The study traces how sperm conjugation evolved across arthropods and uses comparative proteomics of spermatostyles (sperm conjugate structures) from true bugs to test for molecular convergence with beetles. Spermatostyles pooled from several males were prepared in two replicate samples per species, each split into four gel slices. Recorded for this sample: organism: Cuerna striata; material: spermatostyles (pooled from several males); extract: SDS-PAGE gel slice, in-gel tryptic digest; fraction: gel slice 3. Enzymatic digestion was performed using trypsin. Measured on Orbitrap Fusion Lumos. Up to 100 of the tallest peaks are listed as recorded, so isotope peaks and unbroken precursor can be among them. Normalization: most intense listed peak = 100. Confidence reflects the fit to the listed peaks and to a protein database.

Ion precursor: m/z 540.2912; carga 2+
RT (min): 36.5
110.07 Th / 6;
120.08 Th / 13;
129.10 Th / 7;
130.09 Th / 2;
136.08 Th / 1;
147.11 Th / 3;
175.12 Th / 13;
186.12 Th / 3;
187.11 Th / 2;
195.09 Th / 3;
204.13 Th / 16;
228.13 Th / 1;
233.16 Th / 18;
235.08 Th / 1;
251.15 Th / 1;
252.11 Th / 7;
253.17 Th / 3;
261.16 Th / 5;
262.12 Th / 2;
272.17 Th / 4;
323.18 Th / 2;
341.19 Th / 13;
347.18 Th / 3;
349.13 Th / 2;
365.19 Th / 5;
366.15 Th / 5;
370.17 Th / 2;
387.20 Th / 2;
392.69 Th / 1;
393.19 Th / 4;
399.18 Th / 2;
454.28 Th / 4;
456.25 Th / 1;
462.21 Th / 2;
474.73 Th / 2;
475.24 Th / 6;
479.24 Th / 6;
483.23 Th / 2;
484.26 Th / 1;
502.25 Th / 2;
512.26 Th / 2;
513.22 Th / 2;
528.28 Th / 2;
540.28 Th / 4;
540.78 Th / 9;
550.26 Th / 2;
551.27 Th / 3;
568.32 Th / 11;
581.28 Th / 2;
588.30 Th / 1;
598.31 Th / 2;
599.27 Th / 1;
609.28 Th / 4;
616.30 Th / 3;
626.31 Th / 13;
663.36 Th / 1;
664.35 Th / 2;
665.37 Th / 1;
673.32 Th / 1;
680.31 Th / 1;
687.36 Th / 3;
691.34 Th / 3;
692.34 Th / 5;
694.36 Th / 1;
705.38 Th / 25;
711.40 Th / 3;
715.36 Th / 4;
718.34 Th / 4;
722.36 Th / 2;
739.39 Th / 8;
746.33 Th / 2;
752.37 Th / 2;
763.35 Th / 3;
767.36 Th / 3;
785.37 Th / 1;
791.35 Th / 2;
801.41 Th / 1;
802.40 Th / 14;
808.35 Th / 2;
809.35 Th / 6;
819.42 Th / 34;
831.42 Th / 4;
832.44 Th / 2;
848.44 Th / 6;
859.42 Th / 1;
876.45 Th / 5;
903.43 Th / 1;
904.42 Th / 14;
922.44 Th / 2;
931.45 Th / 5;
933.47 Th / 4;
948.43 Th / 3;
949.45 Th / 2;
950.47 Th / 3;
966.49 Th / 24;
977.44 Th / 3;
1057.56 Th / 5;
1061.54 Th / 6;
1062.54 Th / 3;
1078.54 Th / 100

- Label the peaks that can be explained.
  819.42 (y7), 705.38 (y6), 966.49 (y8), 233.16 (a2), 204.13 (y2), 802.40 (y7-NH3), 120.08 (F immonium), 341.19 (y3), 626.31 (b5), 568.32 (y5), 739.39 (b6), 252.11 (int(NH)), 129.10 (y1-H2O), 475.24 (y8-NH3++), 479.24 (int(NHNI)), 876.45 (b7), 366.15 (int(NHN)), 261.16 (b2), 365.19 (int(HNI)), 454.28 (y4), 933.47 (b8), 609.28 (b5-NH3), 147.11 (y1), 186.12 (y2-H2O), 711.40 (a6), 195.09 (int(HG)), 323.18 (y3-H2O), 130.09 (y1-NH3), 513.22 (int(FNHN)), 512.26 (b4), 502.25 (int(HNIH)), 262.12 (int(FN)), 187.11 (y2-NH3), 598.31 (a5), 722.36 (b6-NH3), 399.18 (int(FNH)), 228.13 (int(NI)), 859.42 (b7-NH3), 251.15 (int(IH))

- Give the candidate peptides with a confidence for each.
  LFNHNIHGK (0.99)